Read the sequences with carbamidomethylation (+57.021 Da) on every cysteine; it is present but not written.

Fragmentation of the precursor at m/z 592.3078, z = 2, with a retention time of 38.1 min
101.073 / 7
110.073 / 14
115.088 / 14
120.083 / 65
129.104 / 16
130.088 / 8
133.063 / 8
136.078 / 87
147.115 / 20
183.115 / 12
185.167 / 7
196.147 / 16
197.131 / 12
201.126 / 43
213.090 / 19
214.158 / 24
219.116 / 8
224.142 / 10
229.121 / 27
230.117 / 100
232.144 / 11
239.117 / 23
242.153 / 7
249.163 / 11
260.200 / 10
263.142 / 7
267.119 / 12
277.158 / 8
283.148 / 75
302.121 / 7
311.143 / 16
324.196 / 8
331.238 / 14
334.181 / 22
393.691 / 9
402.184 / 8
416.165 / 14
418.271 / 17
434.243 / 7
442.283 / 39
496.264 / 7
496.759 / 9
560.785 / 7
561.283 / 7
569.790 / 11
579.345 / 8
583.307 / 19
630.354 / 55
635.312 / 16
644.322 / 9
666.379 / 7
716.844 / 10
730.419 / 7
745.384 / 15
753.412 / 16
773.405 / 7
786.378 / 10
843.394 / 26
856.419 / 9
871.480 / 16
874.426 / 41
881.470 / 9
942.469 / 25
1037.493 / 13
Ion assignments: 147.115 is y1+; 786.378 is y6+; 393.691 is y6++; 843.394 is y7+; 942.469 is y8+; 242.153 is b2+; 1037.493 is b9+; 129.104 is y1-H2O+; 130.088 is y1-NH3+; 224.142 is b2-H2O+; 324.196 is b3-NH3+; 856.419 is b8-H2O+; 101.073 is a1+; 214.158 is a2+; 583.307 is parent-H2O++; 136.078 is Imm-Y
Top candidate: QIVGPEYSYK
Reliability: 75%
Alternatives: QLVGPEYSYK [10%]
I/L variants: identical fragment masses.
Neutral mass: 1182.601 Da

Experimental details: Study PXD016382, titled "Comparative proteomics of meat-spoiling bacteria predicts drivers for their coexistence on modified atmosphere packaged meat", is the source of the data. Conditions of this sample: material: bacterial cells; medium: meat simulation medium; time: exponential growth phase. The proteins were cleaved with trypsin. The instrument in this experiment was Q Exactive HF-X; ions were fragmented by HCD.